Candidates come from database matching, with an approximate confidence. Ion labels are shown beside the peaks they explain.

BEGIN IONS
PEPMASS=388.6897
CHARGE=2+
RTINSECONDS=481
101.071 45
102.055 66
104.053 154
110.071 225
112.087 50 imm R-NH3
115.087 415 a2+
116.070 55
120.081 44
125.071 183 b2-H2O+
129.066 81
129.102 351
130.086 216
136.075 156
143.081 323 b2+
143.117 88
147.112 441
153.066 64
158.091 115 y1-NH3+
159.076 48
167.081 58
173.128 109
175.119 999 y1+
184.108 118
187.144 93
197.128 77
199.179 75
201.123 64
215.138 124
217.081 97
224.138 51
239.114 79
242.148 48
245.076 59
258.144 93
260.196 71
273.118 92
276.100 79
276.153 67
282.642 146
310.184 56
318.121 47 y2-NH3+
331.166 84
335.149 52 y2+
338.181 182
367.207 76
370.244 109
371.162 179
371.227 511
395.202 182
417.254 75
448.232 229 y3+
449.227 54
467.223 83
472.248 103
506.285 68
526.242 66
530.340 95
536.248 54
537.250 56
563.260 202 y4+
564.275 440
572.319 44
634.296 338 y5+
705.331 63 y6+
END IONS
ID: AAADLC[Carbamidomethyl]R
Chance of being right: 99%
PTMs: carbamidomethylation on C6; Error: +0.2 ppm; Share of listed intensity explained: 33%; Stretches of unproven order: none

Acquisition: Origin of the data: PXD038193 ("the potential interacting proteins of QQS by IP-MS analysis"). The sample was taken from Arabidopsis thaliana. Sample details: material: anthers; time: flower stage 12-15; genotype: wild type; extract: anti-FLAG immunoprecipitation. The protease here was trypsin. Acquisition: HCD on LTQ.